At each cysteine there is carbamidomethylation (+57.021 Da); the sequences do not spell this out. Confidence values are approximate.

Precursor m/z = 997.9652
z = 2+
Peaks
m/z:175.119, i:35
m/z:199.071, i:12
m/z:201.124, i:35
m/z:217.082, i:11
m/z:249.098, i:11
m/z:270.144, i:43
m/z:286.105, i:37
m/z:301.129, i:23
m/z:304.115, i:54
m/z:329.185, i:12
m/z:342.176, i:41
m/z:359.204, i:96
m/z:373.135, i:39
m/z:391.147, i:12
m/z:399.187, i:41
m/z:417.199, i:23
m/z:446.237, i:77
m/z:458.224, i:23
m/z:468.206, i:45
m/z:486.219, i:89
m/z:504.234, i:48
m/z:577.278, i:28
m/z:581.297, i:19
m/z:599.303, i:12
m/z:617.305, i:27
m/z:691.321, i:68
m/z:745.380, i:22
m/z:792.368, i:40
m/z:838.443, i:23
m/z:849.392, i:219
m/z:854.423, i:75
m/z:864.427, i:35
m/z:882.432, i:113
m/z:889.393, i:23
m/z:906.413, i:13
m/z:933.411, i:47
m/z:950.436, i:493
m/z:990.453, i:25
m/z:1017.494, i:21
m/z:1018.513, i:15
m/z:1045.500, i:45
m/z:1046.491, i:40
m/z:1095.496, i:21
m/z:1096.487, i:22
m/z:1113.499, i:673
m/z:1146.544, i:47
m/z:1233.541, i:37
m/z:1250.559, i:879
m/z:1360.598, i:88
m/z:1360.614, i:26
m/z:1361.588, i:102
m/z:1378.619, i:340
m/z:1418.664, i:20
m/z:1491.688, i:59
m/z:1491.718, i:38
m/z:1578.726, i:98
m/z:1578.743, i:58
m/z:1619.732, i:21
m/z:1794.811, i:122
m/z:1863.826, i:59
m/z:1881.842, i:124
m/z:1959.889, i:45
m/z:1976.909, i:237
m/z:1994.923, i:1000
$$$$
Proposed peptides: {"ISSESLQHYTGTNMSPSR": "99%"}
Theoretical neutral mass: 1993.9164 Da
Precursor error: -0.3 ppm
Matched intensity: 85%
Bonds covered: 15 of 17
Source protein: Cytochrome b-c1 complex subunit 2, mitochondrial-like (LOC113496410, A0A7E5VSY1)
Position in protein: 192-209
Protein's organism: Trichoplusia ni
Peak identities: 175.119 y1 +R; 359.204 y3 +PS; 446.237 y4 +S; 577.278 y5 +M; 691.321 y6 +N; 792.368 y7 +T; 849.392 y8 +G; 950.436 y9 +T; 1113.499 y10 +Y; 1250.559 y11 +H; 1378.619 y12 +Q; 1578.726 y14 +SL; 1794.811 y16 +SE; 1881.842 y17 +S; 201.124 b2 +IS; 417.199 b4 +SE; 504.234 b5 +S; 745.380 b7 +LQ; 882.432 b8 +H; 1045.500 b9 +Y; 1146.544 b10 +T; 1418.664 b13 +GTN; 342.176 y3-NH3; 933.411 y9-NH3; 1095.496 y10-H2O; 1233.541 y11-NH3; 1360.614 y12-H2O; 1361.588 y12-NH3; 889.393 y16-NH3^2+; 1863.826 y17-H2O; 270.144 b3-H2O; 399.187 b4-H2O; 486.219 b5-H2O; 599.303 b6-H2O; 864.427 b8-H2O; 1994.923 precursor; 199.071 int SE-H2O; 217.082 int SE; 286.105 int SSE-H2O; 301.129 int HY; 304.115 int SSE; 329.185 int SLQ; 391.147 int SSES; 458.224 int ESLQ

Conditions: Organisms in this study: Spodoptera frugiperda and Trichoplusia ni. Experimental condition: strain: High Five; material: cells; extract: tryptic peptides, high pH reversed-phase prefractionated; method: MaxQuant Andromeda peak list, HCD FTMS. Proteolysis: trypsin. Fragment m/z values are singly charged equivalents where a charge could be assigned, and as recorded otherwise.